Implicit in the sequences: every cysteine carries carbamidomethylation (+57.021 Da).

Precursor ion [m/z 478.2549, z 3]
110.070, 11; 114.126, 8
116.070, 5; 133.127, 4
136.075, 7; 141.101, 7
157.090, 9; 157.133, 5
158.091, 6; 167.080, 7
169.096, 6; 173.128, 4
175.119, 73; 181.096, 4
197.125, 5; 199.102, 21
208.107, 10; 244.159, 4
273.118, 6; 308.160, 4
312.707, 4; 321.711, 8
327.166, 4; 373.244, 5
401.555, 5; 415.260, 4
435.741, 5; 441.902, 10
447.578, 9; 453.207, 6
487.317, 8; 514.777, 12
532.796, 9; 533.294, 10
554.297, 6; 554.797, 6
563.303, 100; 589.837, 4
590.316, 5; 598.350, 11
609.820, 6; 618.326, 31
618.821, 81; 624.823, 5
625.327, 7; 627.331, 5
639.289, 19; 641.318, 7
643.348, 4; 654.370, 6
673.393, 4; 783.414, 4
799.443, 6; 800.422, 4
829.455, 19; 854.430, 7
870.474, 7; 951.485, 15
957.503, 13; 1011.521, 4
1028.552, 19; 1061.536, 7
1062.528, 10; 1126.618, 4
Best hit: (me2+4)-M(ox)QPASAK(me2+4)WYDR
Probability: 90%
PTMs: a deuterated dimethyl label on the N-terminus, oxidation on M1 and a deuterated dimethyl label on K7; Calculated monoisotopic mass: 1431.7420 Da; Precursor mass error: +0.6 ppm; Intensity explained: 62%; Bond coverage: 9 of 10; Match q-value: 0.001; From protein: Prostaglandin E synthase 3 (Ptges3, Q9R0Q7); Residues: 1-11; Observed mass: 1431.743 Da
Explained peaks: immonium Y = 136.075; internal-PA-CO = 141.101; y1-NH3 = 158.091; internal-PA = 169.096; y1 = 175.119; b2-CH4SO = 244.159; y2-NH3 = 273.118; b2 = 308.160; internal-PASA = 327.166; y6^2 = 435.741; y3 = 453.207; internal-PASAK(me2+4) = 487.317; y8^2 = 514.777; y9-H2O^2 = 554.297; y9-NH3^2 = 554.797; y9^2 = 563.303; y10-H2O^2 = 618.326; y10-NH3^2 = 618.821; internal-K(me2+4)WYD = 625.327; y10^2 = 627.331; y4 = 639.289; internal-PASAK(me2+4)W = 673.393; y5 = 799.443; y6 = 870.474; y7 = 957.503; y8-NH3 = 1011.521; y8 = 1028.552

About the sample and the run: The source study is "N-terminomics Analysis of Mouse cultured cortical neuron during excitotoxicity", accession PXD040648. Source species: Mus musculus. The study asks which neuronal proteins are proteolytically processed during glutamate-induced excitotoxicity, using N-terminomics (TAILS) on cultured mouse cortical neurons. Untreated neurons and neurons treated with 100 µM glutamate, with or without 20 µM calpeptin, for 30 or 240 min were differentially dimethyl-labelled and combined 1:1, in three biological replicates. These runs appear to be fractions of a calpeptin plus glutamate, 240 min, replicate 3 mix. Sample details: strain: C57BL/6; material: primary cortical neurons (embryonic, 7 days in vitro); medium: neurobasal medium with B27; extract: N-terminal peptide enrichment (TAILS); fraction: fraction 2. The protease here was trypsin. Instrument: LTQ Orbitrap; fragmentation: HCD.